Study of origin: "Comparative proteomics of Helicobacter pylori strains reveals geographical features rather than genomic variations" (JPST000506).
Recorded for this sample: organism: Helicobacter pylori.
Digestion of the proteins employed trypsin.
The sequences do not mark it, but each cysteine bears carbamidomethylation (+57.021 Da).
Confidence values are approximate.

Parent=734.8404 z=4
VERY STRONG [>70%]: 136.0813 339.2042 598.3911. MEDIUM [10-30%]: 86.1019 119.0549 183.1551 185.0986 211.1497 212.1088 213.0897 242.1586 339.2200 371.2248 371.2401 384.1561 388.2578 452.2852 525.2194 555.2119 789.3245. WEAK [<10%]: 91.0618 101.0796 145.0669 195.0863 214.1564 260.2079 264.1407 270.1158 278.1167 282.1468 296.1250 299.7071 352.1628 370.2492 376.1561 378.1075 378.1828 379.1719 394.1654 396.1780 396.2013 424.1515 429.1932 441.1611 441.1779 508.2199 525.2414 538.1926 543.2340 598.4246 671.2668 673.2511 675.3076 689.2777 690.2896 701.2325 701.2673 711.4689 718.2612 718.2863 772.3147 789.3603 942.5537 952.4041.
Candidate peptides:
- NPTTEYTYPDGNGNYYSGGSSIPIQLK	possible, 60%
Observed mass: 2935.332 Da
Annotation: {"388.2578": "y(3)", "598.3911": "y(5)", "299.7071": "y(5)^2", "711.4689": "y(6)", "942.5537": "y(9)", "212.1088": "b(2)", "543.2340": "b(5)", "370.2492": "y(3)-18", "371.2248": "y(3)-17", "296.1250": "b(3)-17", "396.1780": "b(4)-18", "525.2194": "b(5)-18", "689.2777": "b(6)-17", "789.3245": "b(7)-18", "952.4041": "b(8)-18", "339.2042": "internal PIQ", "384.1561": "internal PDGN", "394.1654": "internal TEY", "429.1932": "internal PTTE", "441.1779": "internal NYY", "452.2852": "internal IPIQ", "525.2414": "internal YTYP", "555.2119": "internal PDGNGN"}